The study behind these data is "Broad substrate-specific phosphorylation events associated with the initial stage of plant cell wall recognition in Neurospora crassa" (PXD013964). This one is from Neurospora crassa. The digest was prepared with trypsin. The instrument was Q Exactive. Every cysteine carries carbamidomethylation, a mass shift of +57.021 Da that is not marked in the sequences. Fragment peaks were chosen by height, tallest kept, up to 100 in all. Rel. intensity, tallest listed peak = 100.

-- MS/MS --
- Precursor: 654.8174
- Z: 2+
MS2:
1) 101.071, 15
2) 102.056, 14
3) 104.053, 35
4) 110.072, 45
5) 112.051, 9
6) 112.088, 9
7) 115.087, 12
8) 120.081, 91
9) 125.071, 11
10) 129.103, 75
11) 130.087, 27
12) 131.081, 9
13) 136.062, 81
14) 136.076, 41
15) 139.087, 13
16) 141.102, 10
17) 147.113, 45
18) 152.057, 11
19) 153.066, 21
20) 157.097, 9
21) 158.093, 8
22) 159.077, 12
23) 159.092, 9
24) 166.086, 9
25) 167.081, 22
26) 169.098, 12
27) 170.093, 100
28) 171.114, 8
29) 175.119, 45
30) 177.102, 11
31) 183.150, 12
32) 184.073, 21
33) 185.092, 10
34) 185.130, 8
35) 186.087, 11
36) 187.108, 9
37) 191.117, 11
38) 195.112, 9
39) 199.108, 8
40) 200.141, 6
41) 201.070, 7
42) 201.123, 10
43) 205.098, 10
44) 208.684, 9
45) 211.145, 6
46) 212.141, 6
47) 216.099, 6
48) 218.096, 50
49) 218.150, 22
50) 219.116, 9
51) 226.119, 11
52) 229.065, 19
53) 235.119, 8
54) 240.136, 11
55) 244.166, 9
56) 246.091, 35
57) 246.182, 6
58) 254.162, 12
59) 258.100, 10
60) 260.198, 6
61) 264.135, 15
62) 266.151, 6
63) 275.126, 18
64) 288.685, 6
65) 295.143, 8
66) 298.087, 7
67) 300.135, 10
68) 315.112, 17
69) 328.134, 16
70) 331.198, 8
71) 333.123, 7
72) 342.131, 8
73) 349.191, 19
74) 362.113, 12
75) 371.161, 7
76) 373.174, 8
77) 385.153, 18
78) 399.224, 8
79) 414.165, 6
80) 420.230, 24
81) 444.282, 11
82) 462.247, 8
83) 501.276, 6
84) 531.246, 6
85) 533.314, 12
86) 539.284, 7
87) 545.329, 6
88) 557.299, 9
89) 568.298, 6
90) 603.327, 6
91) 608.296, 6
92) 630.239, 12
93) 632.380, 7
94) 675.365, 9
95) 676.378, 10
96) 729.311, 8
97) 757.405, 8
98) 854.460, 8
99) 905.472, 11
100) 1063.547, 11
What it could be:
  NMSASADVLAMAK (99%)
PTMs: none | Formula: C53H93N15O19S2 | Theoretical neutral mass: 1307.6214 Da | Intensity explained: 28% | Backbone bonds with an ion: 9 of 12 | From protein: Cytochrome b-c1 complex subunit Rieske, mitochondrial (fes-1, P07056) | Protein's organism: Neurospora crassa | Order not fixed by the main ion series: N1-M2, S5-D7
Fragment matches:
* 147.113 = y1
* 218.150 = y2
* 349.191 = y3
* 420.230 = y4
* 533.314 = y5
* 632.380 = y6
* 905.472 = y9
* 1063.547 = y11
* 246.091 = b2
* 333.123 = b3
* 129.103 = y1-H2O
* 130.087 = y1-NH3
* 200.141 = y2-H2O
* 201.123 = y2-NH3
* 229.065 = b2-NH3
* 315.112 = b3-H2O
* 218.096 = a2
* 373.174 = internal SADV
* 399.224 = internal ADVL
* 104.053 = imm(M)